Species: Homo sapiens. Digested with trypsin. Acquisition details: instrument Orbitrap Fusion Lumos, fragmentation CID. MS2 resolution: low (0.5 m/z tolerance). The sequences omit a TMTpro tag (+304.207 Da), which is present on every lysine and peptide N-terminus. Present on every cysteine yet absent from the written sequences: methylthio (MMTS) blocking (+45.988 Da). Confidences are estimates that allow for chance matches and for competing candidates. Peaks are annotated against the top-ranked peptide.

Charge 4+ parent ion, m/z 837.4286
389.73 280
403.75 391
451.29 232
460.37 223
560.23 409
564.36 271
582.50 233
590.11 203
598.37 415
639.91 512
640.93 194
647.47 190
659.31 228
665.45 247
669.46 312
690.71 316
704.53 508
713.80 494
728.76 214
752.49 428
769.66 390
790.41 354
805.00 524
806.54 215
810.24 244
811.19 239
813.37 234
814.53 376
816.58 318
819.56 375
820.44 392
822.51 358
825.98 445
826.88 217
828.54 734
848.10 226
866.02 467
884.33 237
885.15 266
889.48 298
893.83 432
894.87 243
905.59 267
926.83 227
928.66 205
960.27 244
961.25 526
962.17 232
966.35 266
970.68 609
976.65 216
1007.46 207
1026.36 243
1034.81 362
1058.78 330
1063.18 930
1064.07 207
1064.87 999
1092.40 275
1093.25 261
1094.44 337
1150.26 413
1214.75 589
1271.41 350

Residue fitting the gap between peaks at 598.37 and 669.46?
The residue matching the gap of 71.09 is alanine (A), residue mass 71.04.

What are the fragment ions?
451.29 y_1
564.36 y_2
665.45 y_3
752.49 y_4
889.48 y_5
769.66 y_8²⁺
970.68 y_12²⁺
690.71 y_13³⁺
1092.40 y_14²⁺
728.76 y_14³⁺
1150.26 y_15²⁺
1214.75 y_16²⁺
810.24 y_16³⁺
1271.41 y_17²⁺
893.83 y_18³⁺
598.37 b_3
669.46 b_4
806.54 b_5
403.75 b_5²⁺
460.37 b_6²⁺
582.50 b_8²⁺
639.91 b_9²⁺
704.53 b_10²⁺
790.41 b_12²⁺
905.59 b_14²⁺
866.02 b_18³⁺
928.66 b_20³⁺
966.35 b_21³⁺
647.47 y_3-H2O or y_12³⁺
848.10 b_13²⁺ or y_17³⁺

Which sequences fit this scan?
GHVAHLEDDEGDDDESKHSTLK
ID confidence: high

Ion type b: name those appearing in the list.
b3, b4, b5, b6, b8, b9, b10, b12, b14, b18, b20 and b21.

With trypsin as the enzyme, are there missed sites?
Cleavage was missed after K17, for a total of 1.

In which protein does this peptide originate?
Mitogen-activated protein kinase kinase kinase kinase 3 (MAP4K3, Q8IVH8), residues 407 to 428.